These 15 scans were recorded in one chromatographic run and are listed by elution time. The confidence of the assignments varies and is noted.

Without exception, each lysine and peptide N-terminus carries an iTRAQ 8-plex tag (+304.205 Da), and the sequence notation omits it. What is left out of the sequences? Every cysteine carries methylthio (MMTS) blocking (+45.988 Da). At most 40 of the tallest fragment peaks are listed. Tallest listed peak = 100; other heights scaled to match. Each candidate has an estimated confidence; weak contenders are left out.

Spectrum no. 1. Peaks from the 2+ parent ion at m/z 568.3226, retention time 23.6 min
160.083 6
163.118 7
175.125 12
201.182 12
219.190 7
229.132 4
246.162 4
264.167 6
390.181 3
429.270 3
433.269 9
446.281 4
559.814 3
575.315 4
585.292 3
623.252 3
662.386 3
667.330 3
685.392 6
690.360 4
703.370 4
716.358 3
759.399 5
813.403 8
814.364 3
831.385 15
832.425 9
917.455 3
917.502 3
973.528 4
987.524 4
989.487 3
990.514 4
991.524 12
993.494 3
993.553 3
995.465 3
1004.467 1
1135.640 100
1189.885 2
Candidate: QQESLAR - good, 90%
Mods: only the fixed ones; Intensity explained: 46%; Neutral mass: 1134.631 Da
Fragment matches: 229.132 -> y2-17; 433.269 -> b1; 559.814 -> precursor-17(2+); 575.315 -> y5; 662.386 -> a3; 690.360 -> b3; 703.370 -> y6; 759.399 -> b4-18; 1135.640 -> precursor

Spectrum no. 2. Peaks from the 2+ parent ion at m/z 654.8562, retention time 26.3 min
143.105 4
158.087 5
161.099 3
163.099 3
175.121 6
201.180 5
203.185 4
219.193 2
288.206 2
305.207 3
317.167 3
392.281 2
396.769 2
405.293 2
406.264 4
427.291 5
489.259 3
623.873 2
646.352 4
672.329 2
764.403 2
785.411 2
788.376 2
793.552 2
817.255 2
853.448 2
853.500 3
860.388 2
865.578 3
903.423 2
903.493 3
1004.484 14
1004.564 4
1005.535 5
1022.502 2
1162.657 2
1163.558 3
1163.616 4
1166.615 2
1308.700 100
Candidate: TTQEEQLR - tentative, 55%; TQETQEIR - speculative, 5%
Neutral mass: 1307.698 Da
Fragment matches for the first candidate: 175.121 -> y1; 288.206 -> y2; 406.264 -> b1; 646.352 -> precursor-17(2+); 764.403 -> b4; 1004.484 -> b6-17; 1308.700 -> precursor

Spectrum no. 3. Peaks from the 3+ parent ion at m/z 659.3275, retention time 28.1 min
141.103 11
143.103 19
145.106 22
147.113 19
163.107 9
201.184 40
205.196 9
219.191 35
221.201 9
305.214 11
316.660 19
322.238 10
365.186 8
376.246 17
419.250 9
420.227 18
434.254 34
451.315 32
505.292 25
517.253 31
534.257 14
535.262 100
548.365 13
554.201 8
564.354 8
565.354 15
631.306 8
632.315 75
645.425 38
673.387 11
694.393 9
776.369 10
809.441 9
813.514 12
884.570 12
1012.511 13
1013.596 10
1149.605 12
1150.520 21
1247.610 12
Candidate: DDPPPPEDDENK - firm, 99%
Mods: only the fixed ones; Intensity explained: 35%; Neutral mass: 1974.961 Da
Fragment matches: 451.315 -> y1; 517.253 -> b2-18; 535.262 -> b2; 565.354 -> y2; 632.315 -> b3; 694.393 -> y3; 809.441 -> y4; 1247.610 -> y8

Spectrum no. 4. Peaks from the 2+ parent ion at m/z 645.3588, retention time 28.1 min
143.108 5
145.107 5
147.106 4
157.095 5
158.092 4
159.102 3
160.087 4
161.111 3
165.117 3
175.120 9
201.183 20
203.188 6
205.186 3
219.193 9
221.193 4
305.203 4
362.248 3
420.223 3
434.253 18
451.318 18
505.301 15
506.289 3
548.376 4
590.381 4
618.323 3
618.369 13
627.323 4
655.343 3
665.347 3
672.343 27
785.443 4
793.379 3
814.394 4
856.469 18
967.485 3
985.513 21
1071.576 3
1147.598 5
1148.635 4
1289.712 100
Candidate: EALPGSGQAR - good, 90%
Mods: only the fixed ones; Intensity explained: 55%; Neutral mass: 1288.703 Da
Fragment matches: 158.092 -> y1-17; 175.120 -> y1; 420.223 -> y9-17(2+); 434.253 -> b1; 505.301 -> b2; 590.381 -> a3; 618.369 -> b3; 672.343 -> y7; 856.469 -> y9; 1289.712 -> precursor

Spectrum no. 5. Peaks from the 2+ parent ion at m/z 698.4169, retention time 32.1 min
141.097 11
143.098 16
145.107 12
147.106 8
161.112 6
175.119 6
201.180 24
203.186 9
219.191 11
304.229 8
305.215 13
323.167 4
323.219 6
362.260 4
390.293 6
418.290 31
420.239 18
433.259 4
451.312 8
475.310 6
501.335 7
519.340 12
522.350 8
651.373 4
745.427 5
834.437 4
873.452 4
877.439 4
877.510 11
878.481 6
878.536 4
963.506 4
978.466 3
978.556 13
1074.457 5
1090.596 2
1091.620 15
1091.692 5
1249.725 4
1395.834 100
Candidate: ITPEEAK - good, 95%
Mods: only the fixed ones; Intensity explained: 24%; Neutral mass: 1394.819 Da
Fragment matches: 390.293 -> a1; 418.290 -> b1; 451.312 -> y1; 501.335 -> b2-18; 519.340 -> b2; 522.350 -> y2; 745.427 -> b4; 877.510 -> y5; 978.556 -> y6

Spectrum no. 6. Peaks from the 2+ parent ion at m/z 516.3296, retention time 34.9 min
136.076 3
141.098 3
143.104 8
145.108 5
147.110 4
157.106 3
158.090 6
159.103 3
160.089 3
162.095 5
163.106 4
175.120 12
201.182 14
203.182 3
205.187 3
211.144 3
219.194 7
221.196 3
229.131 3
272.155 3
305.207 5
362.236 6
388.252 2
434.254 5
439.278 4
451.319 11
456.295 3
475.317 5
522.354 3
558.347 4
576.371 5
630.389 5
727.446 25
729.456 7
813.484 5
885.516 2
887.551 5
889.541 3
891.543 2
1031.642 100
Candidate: GLTPLAR - good, 90%
Mods: only the fixed ones; Intensity explained: 11%; Neutral mass: 1030.645 Da
Fragment matches: 175.120 -> y1; 229.131 -> y2-17; 362.236 -> b1; 456.295 -> y4; 475.317 -> b2; 576.371 -> b3

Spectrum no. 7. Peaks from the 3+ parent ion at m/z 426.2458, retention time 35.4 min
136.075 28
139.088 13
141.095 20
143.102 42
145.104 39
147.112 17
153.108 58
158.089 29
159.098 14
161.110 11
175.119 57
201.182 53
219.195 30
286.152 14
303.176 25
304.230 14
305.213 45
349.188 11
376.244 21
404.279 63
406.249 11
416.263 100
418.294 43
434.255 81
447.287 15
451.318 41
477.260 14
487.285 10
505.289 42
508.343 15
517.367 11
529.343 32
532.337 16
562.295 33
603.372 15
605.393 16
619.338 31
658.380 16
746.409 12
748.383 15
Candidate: EANEILQR - firm, 99%
Mods: only the fixed ones; Intensity explained: 40%; Neutral mass: 1275.716 Da
Fragment matches: 175.119 -> y1; 286.152 -> y2-17; 303.176 -> y2; 305.213 -> cleaved tag; 416.263 -> y3; 434.255 -> b1; 487.285 -> b2-18; 505.289 -> b2; 529.343 -> y4; 619.338 -> b3; 658.380 -> y5; 748.383 -> b4

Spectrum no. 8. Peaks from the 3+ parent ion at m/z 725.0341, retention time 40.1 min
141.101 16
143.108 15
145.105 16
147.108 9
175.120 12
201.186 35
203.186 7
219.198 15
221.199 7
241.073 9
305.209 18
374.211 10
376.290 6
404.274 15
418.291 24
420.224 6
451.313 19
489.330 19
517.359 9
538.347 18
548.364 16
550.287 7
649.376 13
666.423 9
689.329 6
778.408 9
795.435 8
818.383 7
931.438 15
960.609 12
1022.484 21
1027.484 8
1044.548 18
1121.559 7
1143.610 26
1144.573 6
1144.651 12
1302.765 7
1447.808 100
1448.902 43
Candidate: MNVEEDVQEEQSK - good, 90%
Mods: only the fixed ones; Intensity explained: 15%; Neutral mass: 2172.080 Da
Fragment matches: 451.313 -> y1; 538.347 -> y2; 550.287 -> b2; 649.376 -> b3; 778.408 -> b4; 1022.484 -> b6; 1121.559 -> b7

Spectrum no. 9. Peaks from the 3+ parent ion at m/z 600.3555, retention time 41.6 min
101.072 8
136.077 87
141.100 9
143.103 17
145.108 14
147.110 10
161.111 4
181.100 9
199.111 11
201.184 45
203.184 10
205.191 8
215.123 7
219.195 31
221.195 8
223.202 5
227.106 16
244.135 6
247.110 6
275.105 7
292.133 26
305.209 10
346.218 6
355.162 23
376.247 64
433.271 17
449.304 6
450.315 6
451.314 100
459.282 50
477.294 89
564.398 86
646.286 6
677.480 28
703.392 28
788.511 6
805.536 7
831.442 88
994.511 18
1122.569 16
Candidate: ATPEQYQILK - firm, 99%
Mods: only the fixed ones; Intensity explained: 68%; Neutral mass: 1798.045 Da
Fragment matches: 136.077 -> imm. Y; 305.209 -> cleaved tag; 376.247 -> b1; 449.304 -> a2; 451.314 -> y1; 459.282 -> b2-18; 477.294 -> b2; 564.398 -> y2; 677.480 -> y3; 703.392 -> b4; 788.511 -> y4-17; 805.536 -> y4; 831.442 -> b5; 994.511 -> b6; 1122.569 -> b7

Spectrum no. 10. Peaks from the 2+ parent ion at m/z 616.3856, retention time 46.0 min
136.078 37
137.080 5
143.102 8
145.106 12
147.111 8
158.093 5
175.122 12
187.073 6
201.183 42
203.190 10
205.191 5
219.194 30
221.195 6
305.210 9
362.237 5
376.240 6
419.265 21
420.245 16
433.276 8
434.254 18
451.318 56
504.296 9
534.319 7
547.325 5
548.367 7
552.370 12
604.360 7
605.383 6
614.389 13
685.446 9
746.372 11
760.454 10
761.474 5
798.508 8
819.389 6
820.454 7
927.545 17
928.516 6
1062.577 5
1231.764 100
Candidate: ELGVGIALR - good, 90%
Mods: only the fixed ones; Intensity explained: 29%; Neutral mass: 1230.757 Da
Fragment matches: 158.093 -> y1-17; 175.122 -> y1; 434.254 -> b1; 604.360 -> b3; 685.446 -> y7; 760.454 -> b5; 798.508 -> y8; 1231.764 -> precursor

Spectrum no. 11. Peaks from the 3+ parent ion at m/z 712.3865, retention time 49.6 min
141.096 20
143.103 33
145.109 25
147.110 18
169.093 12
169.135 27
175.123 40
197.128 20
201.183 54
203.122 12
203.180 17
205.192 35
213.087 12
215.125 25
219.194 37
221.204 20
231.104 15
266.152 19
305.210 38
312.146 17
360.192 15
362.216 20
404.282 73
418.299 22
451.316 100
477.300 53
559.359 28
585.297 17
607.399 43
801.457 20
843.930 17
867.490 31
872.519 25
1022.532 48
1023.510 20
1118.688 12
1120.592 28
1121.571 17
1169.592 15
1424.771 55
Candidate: VMNTGSQFVMEGVK - good, 90%
Mods: only the fixed ones; Intensity explained: 27%; Neutral mass: 2134.138 Da
Fragment matches: 404.282 -> b1; 451.316 -> y1; 607.399 -> y3; 867.490 -> y5; 1022.532 -> b7; 1169.592 -> b8

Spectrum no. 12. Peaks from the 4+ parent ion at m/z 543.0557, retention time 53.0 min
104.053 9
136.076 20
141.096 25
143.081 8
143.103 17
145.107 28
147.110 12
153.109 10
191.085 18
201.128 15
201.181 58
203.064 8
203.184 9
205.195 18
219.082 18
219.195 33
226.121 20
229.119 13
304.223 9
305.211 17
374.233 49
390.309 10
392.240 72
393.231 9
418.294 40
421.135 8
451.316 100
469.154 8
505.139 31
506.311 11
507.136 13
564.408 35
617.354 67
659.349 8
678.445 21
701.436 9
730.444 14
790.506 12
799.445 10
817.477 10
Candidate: SPQISMSDIDLNLK - firm, 99%
Mods: only the fixed ones; Intensity explained: 39%; Neutral mass: 2168.194 Da
Fragment matches: 104.053 -> imm. M; 305.211 -> cleaved tag; 392.240 -> b1; 421.135 -> int. SMSD; 451.316 -> y1; 564.408 -> y2; 617.354 -> b3; 678.445 -> y3; 730.444 -> b4; 817.477 -> b5

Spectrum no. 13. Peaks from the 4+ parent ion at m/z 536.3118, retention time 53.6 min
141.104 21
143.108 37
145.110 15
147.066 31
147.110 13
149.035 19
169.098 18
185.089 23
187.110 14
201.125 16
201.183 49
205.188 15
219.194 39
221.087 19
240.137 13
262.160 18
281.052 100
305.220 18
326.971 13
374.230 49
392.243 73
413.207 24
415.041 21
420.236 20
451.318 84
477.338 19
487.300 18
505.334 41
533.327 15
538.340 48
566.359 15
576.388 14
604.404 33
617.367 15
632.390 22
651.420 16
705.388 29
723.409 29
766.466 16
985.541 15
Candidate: SPFSVAVSPSLDLSK - good, 90%
Mods: only the fixed ones; Intensity explained: 25%; Neutral mass: 2141.218 Da
Fragment matches: 392.243 -> b1; 451.318 -> y1; 538.340 -> y2; 705.388 -> b4-18; 723.409 -> b4; 766.466 -> y4

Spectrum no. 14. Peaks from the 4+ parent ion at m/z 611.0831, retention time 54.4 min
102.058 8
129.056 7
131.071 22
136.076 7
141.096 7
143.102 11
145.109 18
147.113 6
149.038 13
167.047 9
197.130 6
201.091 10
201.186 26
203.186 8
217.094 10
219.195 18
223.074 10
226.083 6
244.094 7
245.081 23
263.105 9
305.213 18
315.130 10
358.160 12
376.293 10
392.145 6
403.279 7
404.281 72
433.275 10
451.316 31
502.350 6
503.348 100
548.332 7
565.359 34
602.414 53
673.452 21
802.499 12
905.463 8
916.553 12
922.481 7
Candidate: VVVAENFDEIVNNENK - firm, 99%
Mods: only the fixed ones; Intensity explained: 63%; Neutral mass: 2440.303 Da
Fragment matches: 226.083 -> int. EN-18; 244.094 -> int. EN; 305.213 -> cleaved tag; 315.130 -> int. AEN; 358.160 -> int. DEI; 376.293 -> a1; 392.145 -> int. FDE; 404.281 -> b1; 451.316 -> y1; 503.348 -> b2; 548.332 -> y2-17; 565.359 -> y2; 602.414 -> b3; 673.452 -> b4; 802.499 -> b5; 905.463 -> y5-17; 916.553 -> b6; 922.481 -> y5

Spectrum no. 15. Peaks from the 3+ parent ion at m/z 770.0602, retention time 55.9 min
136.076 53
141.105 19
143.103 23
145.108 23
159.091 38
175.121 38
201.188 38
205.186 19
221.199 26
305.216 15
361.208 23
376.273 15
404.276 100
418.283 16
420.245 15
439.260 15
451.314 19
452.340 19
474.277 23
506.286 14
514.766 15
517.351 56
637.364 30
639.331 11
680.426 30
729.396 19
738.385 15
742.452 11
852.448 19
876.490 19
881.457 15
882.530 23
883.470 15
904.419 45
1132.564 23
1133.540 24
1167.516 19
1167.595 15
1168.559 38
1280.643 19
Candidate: VLYSNM(ox)LGEENTYLWR - good, 90%
Mods: oxidation on M6; Intensity explained: 33%; Neutral mass: 2307.159 Da
Fragment matches: 136.076 -> imm. Y; 159.091 -> imm. W; 175.121 -> y1; 404.276 -> b1; 474.277 -> y3; 680.426 -> b3; 738.385 -> y5; 852.448 -> y6; 1280.643 -> y10

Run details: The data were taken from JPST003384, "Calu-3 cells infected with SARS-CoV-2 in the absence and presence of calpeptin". Organism of origin: Homo sapiens. Experimental condition: strain: Calu-3; material: cells. Digestion protease: trypsin. The mass spectrometer was TripleTOF 5600.